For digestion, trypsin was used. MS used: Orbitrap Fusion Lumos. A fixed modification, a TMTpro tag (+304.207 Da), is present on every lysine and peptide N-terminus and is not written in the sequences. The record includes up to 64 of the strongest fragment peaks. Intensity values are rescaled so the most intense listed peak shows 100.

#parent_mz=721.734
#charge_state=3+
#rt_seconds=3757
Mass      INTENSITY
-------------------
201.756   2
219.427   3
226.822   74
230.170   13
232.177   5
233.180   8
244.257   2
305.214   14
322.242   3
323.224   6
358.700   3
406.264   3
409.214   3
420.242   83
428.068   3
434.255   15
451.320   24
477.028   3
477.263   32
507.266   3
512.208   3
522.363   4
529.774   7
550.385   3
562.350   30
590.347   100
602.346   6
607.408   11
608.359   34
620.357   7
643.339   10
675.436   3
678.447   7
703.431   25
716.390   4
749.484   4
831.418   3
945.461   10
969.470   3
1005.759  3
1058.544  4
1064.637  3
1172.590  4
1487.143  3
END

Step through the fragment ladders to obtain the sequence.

From precursor m/z 721.734 and charge 3+, the neutral mass comes to 2162.180 Da.

y ions in order from the C-terminus, measured from water plus a proton (19.018):
y1 451.320: +432.302 = K(+304.21)
y2 550.385: +99.065 = V
y3 607.408: +57.023 = G
y4 678.447: +71.039 = A
y5 749.484: +71.037 = A
Last y ion to MH+: 1413.70 = a stretch of undetermined residues

The b-ion series, read from the N-terminus, with a start of 1.007 (one proton):
b1 434.255: +433.248 = E with the terminal +304.21
b3 602.346: +168.091 = a gap (could be A + P, in either order)
b4 716.390: +114.044 = N
b5 831.418: +115.028 = D
b6 945.461: +114.043 = N
b7 1058.544: +113.083 = L/I
b8 1172.590: +114.046 = N

Joining the ladders at b 1172.590 and y 749.484: 242.12 = a gap (could be E + L/I, or N + Q, in either order)

Sequence with mass gaps: E[gap 168.091]NDNLN[gap 242.12]AAGVK. Read L as L or I.

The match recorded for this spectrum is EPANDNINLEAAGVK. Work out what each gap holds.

Gap 168.091 -> PA (168.090)
Gap 242.12 -> LE (242.127)
Whole peptide: calculated 2162.183 Da, measured 2162.180.

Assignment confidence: very strong
Peak assignments: 451.320 -> y1; 550.385 -> y2; 607.408 -> y3; 678.447 -> y4; 749.484 -> y5; 434.255 -> b1; 602.346 -> b3; 716.390 -> b4; 831.418 -> b5; 945.461 -> b6; 1058.544 -> b7; 1172.590 -> b8; 406.264 -> a1; 305.214 -> intact tag